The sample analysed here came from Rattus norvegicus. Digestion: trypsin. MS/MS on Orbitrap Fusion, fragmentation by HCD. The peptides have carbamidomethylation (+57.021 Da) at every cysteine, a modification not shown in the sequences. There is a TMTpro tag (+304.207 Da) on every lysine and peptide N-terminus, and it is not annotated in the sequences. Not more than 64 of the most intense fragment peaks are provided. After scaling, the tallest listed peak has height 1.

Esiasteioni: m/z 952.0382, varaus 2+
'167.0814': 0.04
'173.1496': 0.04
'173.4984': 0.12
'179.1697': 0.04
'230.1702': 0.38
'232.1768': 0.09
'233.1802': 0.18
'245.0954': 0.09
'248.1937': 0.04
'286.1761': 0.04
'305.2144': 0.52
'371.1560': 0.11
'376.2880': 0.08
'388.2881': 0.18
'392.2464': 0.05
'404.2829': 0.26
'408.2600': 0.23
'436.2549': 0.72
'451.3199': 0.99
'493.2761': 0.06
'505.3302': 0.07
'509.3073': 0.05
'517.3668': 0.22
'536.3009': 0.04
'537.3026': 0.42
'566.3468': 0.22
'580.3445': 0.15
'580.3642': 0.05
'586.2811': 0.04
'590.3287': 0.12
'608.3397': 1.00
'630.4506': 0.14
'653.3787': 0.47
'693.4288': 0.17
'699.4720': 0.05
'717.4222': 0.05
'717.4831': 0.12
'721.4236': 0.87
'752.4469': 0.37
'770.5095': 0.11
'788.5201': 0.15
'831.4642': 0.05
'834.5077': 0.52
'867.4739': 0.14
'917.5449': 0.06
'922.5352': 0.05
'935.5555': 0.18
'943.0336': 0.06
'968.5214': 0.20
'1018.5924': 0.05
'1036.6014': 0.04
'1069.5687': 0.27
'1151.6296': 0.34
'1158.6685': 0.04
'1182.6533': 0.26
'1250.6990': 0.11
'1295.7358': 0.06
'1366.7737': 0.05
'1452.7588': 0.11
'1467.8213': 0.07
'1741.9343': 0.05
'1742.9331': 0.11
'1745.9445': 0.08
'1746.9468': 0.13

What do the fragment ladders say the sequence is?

Precursor: m/z 952.0382; charge: 2+; neutral mass: 1902.062 Da.

Reading the y ions from the C-terminus, with water plus a proton (19.018) as the start:
y1 451.3199: +432.3021 = K(+304.21)
y2 566.3468: +115.0269 = D
y3 653.3787: +87.0319 = S
y4 752.4469: +99.0682 = V
y5 867.4739: +115.0270 = D
y6 968.5214: +101.0475 = T
y7 1069.5687: +101.0473 = T
y8 1182.6533: +113.0846 = L/I
y9 1295.7358: +113.0825 = L/I
y10 1366.7737: +71.0379 = A
y11 1467.8213: +101.0476 = T
The last y ion falls 435.25 short of MH+, which corresponds to M with the terminal +304.21

b ions read from the N-terminal end; the starting point is a proton (1.007):
b1 436.2549: +435.2476 = M with the terminal +304.21
b2 537.3026: +101.0477 = T
b3 608.3397: +71.0371 = A
b4 721.4236: +113.0839 = L/I
b5 834.5077: +113.0841 = L/I
b6 935.5555: +101.0478 = T
b7 1036.6014: +101.0459 = T
b8 1151.6296: +115.0282 = D
b9 1250.6990: +99.0694 = V
b11 1452.7588: +202.0598 = a gap that could be A + M, or D + S
Delta mass, final b ion to full peptide (MH+ minus water): 432.30 = K(+304.21)

The spectrum is assigned to MTAILTTDVSDK, calculated mass 1902.063 Da. The masses do not tell L from I, so that choice is not read from the ladders.

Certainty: 0.99
Peak labels: 451.32 = y1; 566.35 = y2; 653.38 = y3; 752.45 = y4; 867.47 = y5; 968.52 = y6; 1069.57 = y7; 1182.65 = y8; 1295.74 = y9; 1366.77 = y10; 1467.82 = y11; 436.25 = b1; 537.30 = b2; 608.34 = b3; 721.42 = b4; 834.51 = b5; 935.56 = b6; 1036.60 = b7; 1151.63 = b8; 1250.70 = b9; 1452.76 = b11; 590.33 = b3-18; 917.54 = b6-18; 1018.59 = b7-18; 408.26 = a1; 509.31 = a2; 580.34 = a3; 693.43 = a4; 943.03 = precursor-18^2; 286.18 = int. TAI; 305.21 = whole tag